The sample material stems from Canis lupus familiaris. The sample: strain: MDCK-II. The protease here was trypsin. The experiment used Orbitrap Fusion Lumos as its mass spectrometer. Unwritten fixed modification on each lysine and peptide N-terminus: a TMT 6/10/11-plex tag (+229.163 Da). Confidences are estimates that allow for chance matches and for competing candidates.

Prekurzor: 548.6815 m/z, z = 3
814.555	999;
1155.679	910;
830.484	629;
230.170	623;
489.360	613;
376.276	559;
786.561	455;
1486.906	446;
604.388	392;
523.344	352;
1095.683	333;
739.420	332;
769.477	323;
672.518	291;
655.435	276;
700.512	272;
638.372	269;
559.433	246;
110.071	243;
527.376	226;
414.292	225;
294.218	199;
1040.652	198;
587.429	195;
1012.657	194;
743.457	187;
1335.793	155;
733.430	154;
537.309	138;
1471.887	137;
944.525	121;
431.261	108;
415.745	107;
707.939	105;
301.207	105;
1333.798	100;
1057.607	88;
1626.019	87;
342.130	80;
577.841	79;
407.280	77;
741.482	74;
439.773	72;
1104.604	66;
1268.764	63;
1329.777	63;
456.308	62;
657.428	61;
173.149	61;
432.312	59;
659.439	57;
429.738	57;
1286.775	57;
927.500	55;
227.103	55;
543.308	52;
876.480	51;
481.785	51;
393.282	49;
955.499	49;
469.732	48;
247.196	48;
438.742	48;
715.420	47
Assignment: KLNPEDIK
Conf.: 99%
Also possible: none in contention
Modifications: only the fixed ones
Molecular formula: C66[13C]12H133N14[15N]3O20
Monoisotopic mass: 1643.0226 Da
Error: +0.0 ppm
Explained intensity: 59%
Backbone bonds with an ion: 7 of 7
Source protein: ATP-citrate synthase (ACLY, A0A8C0S4C7)
Neutral mass: 1643.023 Da
Order not fixed by the main ion series: none
What each peak is: {"y1": 376.276, "y2": 489.360, "y3": 604.388, "y4": 733.430, "y5": 830.484, "y5²⁺": 415.745, "y6": 944.525, "y7": 1057.607, "b1": 587.429, "b1²⁺": 294.218, "b2": 700.512, "b3": 814.555, "b4²⁺": 456.308, "b5": 1040.652, "b6": 1155.679, "b7": 1268.764, "y4-H2O": 715.420, "y6-NH3": 927.500, "a1": 559.433, "a2": 672.518, "a3": 786.561, "a5": 1012.657, "internal-PE": 227.103, "internal-PED": 342.130, "whole tag": 230.170}